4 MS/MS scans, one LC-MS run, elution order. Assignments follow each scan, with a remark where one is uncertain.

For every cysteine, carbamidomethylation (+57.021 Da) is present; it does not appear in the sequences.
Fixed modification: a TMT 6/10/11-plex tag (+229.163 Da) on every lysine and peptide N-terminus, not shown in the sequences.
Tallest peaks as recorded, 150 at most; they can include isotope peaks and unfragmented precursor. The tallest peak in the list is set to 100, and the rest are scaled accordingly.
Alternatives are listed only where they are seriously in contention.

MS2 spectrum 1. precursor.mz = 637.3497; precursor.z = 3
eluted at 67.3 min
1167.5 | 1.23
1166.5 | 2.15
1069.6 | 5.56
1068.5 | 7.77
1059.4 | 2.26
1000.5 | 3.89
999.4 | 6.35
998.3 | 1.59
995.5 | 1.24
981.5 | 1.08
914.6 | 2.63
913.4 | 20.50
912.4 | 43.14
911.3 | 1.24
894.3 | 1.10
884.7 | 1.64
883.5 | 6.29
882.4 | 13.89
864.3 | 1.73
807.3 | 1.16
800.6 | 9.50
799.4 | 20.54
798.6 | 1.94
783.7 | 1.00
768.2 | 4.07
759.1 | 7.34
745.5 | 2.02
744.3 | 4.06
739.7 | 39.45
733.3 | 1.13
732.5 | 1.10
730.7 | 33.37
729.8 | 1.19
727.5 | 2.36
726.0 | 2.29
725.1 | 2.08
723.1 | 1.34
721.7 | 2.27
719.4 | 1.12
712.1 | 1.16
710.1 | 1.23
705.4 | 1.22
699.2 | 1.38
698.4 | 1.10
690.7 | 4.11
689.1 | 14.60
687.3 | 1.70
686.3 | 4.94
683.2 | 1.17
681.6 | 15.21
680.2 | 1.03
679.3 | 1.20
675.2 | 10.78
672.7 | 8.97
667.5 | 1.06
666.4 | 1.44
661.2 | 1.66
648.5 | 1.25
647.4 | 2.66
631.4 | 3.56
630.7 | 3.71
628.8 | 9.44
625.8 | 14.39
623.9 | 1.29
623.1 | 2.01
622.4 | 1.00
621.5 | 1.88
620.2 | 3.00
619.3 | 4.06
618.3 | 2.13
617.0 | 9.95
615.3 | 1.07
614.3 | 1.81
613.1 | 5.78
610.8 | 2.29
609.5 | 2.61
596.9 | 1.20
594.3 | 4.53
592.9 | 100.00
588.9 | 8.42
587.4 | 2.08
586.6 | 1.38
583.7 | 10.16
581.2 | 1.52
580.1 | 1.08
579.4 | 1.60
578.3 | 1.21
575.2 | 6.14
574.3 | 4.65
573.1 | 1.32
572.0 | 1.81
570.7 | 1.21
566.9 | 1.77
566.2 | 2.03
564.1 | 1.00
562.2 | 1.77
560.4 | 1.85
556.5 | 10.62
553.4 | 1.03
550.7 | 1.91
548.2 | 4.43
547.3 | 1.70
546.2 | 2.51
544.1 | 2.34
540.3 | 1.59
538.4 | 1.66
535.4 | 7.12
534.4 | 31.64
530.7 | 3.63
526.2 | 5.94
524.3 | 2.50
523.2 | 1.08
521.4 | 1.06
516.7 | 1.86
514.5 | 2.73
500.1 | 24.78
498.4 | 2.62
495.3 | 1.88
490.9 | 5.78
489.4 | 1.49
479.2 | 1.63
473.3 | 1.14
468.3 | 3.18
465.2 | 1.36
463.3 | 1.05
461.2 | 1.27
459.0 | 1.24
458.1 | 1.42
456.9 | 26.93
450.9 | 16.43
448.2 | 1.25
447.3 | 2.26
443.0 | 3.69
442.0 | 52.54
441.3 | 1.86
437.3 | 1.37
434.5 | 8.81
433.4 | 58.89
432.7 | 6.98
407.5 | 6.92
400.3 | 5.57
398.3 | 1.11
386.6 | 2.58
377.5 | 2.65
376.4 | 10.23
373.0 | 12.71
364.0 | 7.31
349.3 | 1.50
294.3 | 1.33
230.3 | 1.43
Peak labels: 376.4: y1+, 433.4: y2+, 534.4: y3+, 647.4: y4+, 373.0: y5++, 556.5: y8++, 613.1: y9++, 514.5: b3+, 686.3: b5+, 799.4: b6+, 912.4: b7+, 456.9: b7++, 999.4: b8+, 1166.5: b9+, 689.1: b11++, 739.7: b12++, 450.9: y7-H3PO4++, 1068.5: b9-H3PO4+, 730.7: b12-H2O++, 500.1: y7++ or b8++, 583.7: b9++ or b10-H3PO4++, 377.5: y1+ 13C, 434.5: y2+ 13C, 535.4: y3+ 13C, 648.5: y4+ 13C, 687.3: b5+ 13C, 800.6: b6+ 13C, 913.4: b7+ 13C, 1000.5: b8+ 13C, 1069.6: b9-H3PO4+ 13C, 1167.5: b9+ 13C
Possible peptides:
* NIGN[+0.9840]GIISS[+79.9663]PLTGK (confidence 0.45)
* N[+0.9840]IGNGIISS[+79.9663]PLTGK (confidence 0.20)
Neutral mass: 1909.027 Da

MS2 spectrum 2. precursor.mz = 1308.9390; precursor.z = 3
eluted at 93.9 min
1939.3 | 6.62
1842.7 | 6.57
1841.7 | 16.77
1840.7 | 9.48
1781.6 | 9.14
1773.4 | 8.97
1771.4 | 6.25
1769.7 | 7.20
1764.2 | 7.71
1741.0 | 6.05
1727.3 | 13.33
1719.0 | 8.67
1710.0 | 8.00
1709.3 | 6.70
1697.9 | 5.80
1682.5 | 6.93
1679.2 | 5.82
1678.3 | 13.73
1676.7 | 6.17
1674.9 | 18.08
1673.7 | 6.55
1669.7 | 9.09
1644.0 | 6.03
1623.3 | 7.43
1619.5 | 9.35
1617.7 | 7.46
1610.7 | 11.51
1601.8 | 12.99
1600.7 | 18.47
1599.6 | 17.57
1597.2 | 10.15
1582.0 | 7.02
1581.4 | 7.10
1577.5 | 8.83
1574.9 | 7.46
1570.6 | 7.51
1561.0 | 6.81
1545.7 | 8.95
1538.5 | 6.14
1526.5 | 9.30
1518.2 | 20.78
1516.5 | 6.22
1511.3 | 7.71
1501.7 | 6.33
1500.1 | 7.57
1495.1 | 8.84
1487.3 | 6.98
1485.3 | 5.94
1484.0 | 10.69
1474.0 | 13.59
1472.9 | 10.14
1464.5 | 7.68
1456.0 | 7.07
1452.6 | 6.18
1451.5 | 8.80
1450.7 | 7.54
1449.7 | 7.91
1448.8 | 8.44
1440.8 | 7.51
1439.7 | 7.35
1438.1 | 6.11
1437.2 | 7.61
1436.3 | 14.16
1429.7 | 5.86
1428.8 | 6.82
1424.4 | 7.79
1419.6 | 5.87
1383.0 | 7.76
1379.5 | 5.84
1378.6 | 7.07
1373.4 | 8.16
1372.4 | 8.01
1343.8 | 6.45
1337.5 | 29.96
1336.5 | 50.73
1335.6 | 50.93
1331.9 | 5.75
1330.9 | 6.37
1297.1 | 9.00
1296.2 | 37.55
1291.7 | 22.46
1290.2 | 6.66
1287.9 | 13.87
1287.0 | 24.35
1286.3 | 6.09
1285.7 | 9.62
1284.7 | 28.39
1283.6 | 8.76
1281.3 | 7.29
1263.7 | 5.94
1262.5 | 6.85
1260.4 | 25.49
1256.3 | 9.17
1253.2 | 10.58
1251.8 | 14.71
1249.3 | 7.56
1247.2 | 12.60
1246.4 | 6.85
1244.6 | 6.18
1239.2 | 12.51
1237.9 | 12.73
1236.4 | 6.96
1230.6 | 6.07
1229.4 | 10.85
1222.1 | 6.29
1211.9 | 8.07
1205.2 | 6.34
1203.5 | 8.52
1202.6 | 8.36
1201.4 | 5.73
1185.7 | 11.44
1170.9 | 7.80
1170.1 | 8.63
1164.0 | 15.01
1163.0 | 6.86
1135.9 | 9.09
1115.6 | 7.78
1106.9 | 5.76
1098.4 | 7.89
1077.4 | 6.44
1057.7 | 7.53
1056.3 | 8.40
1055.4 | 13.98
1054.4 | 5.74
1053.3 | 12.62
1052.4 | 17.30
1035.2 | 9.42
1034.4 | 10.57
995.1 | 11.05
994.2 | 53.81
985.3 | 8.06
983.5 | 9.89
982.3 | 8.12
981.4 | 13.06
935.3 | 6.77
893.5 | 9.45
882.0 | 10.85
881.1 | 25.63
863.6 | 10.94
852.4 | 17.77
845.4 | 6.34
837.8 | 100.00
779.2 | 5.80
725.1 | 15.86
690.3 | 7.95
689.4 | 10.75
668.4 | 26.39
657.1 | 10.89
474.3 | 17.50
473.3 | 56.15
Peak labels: 473.3: y2+, 689.4: y4+, 852.4: y5+, 981.4: y6+, 1052.4: y7+, 1335.6: y9+, 668.4: y9++, 1448.8: y10+, 725.1: y10++, 837.8: y12++, 881.1: y13++, 994.2: y15++, 1163.0: y18++, 779.2: b5+, 1055.4: b7+, 1283.6: b9+, 1599.6: b12+, 1034.4: y7-H2O+, 474.3: y2+ 13C, 982.3: y6+ 13C, 1053.3: y7+ 13C, 1056.3: b7+ 13C, 1336.5: y9+ 13C, 1449.7: y10+ 13C, 1600.7: b12+ 13C
Possible peptides:
* SEGFELYNNSTQNGS[+79.9663]PESPQLPWAEYSEPK via the M+1 peak (confidence 0.40)
* SEGFELYNNSTQNGSPES[+79.9663]PQ[+0.9840]LPWAEYSEPK (confidence 0.15)
* SEGFELYNNS[+79.9663]TQNGSPESPQLPWAEYSEPK via the M+1 peak (confidence 0.15)
* SEGFELYNNSTQN[+0.9840]GSPES[+79.9663]PQLPWAEYSEPK (confidence 0.05)
Neutral mass: 3923.795 Da (M+1 peak)

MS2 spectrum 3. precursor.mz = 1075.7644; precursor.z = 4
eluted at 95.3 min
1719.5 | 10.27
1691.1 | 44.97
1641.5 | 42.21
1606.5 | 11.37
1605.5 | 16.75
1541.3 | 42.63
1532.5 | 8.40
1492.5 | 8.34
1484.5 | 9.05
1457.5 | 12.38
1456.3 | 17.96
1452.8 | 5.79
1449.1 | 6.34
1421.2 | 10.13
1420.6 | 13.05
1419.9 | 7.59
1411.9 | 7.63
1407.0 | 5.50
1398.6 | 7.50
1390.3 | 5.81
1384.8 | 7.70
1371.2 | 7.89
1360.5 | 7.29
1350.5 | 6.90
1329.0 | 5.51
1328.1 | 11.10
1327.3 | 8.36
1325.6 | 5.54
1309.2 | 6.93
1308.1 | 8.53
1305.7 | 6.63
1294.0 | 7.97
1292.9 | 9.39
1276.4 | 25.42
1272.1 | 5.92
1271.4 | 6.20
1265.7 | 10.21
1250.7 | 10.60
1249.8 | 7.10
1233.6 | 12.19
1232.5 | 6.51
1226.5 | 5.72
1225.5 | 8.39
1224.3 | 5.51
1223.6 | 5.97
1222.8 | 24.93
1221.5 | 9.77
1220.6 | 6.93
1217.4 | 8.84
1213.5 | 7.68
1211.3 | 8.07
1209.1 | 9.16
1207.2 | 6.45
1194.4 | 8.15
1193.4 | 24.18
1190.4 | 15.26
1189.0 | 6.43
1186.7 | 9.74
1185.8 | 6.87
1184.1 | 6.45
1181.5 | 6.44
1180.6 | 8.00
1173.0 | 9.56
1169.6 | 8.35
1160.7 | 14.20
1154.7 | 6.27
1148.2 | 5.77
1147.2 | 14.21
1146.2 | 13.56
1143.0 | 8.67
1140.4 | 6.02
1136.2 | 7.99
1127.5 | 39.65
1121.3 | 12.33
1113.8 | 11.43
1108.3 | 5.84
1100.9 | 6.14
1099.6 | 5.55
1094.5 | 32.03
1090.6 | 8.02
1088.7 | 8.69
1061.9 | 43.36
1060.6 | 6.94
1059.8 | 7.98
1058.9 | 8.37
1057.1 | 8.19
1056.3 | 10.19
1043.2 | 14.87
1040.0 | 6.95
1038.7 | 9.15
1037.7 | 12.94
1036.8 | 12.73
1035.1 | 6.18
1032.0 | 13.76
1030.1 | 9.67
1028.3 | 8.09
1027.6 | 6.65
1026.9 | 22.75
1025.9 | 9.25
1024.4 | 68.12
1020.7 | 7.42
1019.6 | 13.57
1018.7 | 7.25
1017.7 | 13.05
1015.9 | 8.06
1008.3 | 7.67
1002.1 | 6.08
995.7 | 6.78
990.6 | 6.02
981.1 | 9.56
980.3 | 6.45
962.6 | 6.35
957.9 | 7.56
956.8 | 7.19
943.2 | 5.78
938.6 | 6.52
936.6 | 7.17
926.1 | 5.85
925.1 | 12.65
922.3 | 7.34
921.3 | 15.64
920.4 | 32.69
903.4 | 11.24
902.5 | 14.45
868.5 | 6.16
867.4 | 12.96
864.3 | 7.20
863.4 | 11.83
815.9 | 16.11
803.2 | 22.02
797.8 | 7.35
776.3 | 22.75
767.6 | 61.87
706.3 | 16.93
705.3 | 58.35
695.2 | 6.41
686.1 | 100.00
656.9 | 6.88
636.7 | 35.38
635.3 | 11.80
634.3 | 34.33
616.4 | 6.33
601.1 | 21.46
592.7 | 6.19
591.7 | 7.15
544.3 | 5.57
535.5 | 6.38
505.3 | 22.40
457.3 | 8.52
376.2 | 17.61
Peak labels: 376.2: y1+, 505.3: y2+, 634.3: y3+, 705.3: y4+, 776.3: y5+, 863.4: y6+, 920.4: y7+, 1019.6: y8+, 1090.6: y9+, 457.3: b4++, 544.3: b6++, 636.7: b8++, 686.1: b9++, 767.6: b10++, 867.4: b12++, 925.1: b13++, 1327.3: b19++, 1420.6: b21++, 616.4: y3-H2O+, 980.3: y18-H3PO4++, 1024.4: b15-H3PO4++, 1220.6: b18-H3PO4++, 1371.2: b21-H3PO4++, 1641.5: b27-H3PO4++, 635.3: y3+ 13C, 706.3: y4+ 13C, 864.3: y6+ 13C, 921.3: y7+ 13C, 1020.7: y8+ 13C
Possible peptides:
* KNVLSSLAVYAEDS[+79.9663]EPES[+79.9663]DGEAGIEAVGSAAEEK via the M+1 peak (confidence 0.75)
* KN[+0.9840]VLSSLAVYAEDS[+79.9663]EPES[+79.9663]DGEAGIEAVGSAAEEK (confidence 0.25)
The extra dalton could be deamidation or an isotope peak.
Species: Homo sapiens | Neutral mass: 4299.028 Da (M+1 peak)

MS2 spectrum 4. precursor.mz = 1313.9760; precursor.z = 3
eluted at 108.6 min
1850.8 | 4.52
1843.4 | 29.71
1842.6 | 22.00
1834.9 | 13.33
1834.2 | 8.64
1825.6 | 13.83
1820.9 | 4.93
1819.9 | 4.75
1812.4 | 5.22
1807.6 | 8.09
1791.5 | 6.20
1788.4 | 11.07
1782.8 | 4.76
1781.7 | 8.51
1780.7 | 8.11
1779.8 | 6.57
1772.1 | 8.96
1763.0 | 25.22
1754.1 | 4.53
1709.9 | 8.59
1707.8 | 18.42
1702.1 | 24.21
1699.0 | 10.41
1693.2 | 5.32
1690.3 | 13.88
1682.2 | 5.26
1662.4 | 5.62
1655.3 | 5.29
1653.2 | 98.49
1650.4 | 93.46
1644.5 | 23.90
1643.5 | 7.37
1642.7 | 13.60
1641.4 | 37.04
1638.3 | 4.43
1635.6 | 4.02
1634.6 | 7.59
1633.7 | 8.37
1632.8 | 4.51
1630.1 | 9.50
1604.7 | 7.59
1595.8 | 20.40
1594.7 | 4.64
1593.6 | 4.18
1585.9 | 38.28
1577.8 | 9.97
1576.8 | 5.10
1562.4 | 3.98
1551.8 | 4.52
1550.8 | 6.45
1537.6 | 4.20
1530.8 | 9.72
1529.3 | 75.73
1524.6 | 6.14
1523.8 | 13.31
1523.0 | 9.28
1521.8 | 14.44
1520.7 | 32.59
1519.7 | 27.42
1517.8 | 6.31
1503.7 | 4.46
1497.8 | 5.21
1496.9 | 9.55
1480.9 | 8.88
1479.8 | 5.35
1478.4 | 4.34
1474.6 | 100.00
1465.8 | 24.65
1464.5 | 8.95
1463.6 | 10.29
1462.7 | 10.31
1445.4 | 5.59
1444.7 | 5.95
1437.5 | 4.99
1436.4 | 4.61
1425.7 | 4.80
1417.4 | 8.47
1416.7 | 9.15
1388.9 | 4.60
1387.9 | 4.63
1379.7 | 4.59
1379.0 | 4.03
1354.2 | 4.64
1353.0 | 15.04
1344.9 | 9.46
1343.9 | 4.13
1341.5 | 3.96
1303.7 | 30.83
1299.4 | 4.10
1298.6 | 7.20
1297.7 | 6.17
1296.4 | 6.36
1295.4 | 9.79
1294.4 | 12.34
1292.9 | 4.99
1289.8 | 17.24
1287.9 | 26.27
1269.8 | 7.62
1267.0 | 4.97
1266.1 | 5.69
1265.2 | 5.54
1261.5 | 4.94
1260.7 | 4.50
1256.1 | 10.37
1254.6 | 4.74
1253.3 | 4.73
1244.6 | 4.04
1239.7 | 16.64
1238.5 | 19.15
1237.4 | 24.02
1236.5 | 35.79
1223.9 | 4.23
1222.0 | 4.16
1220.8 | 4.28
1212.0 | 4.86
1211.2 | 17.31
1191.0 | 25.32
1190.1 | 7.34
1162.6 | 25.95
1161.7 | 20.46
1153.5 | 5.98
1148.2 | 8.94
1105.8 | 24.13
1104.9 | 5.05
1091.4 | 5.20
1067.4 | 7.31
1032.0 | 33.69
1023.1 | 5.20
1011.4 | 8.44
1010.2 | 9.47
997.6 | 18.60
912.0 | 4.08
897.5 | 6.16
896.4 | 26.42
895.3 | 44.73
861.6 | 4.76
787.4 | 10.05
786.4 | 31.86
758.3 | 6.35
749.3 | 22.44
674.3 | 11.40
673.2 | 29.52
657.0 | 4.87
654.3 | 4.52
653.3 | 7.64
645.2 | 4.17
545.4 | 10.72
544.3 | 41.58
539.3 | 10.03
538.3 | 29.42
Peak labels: 538.3: y4+, 653.3: y5+, 895.3: y7+, 1236.5: y10+, 1462.7: y12+, 1519.7: y13+, 1632.8: y14+, 1779.8: y15+, 1529.3: y27++, 1577.8: y28++, 1699.0: y30++, 544.3: b3+, 673.2: b4+, 786.4: b5+, 1496.9: b12+, 997.6: b17++, 1211.2: b20++, 1353.0: b23++, 1465.8: b25++, 1644.5: b28++, 1702.1: b29++, 1479.8: b12-NH3+, 1032.0: b18-H3PO4++, 1105.8: b19-H3PO4++, 1303.7: b23-H3PO4++, 1416.7: b25-H3PO4++, 1474.6: b26-H3PO4++, 1530.8: b27-H3PO4++, 1595.8: b28-H3PO4++, 1653.2: b29-H3PO4++, 539.3: y4+ 13C, 545.4: b3+ 13C, 674.3: b4+ 13C, 787.4: b5+ 13C, 896.4: y7+ 13C, 1237.4: y10+ 13C, 1463.6: y12+ 13C, 1497.8: b12+ 13C, 1780.7: y15+ 13C
Possible peptides:
* AQDEIPALSVSRPQ[+0.9840]TGLS[+79.9663]FLGPEPEDLEDLYSR (confidence 0.90)
PTMs: deamidation on Q14 and phosphorylation on S18 | Explained intensity: 46% | Bond coverage: 15 of 32 | Species: Homo sapiens | Neutral mass: 3938.906 Da

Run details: The sample was sourced from Homo sapiens. The protease here was trypsin. Instrument: Orbitrap Fusion Lumos, CID. Fragment masses are of low resolution, good to about 0.5 m/z.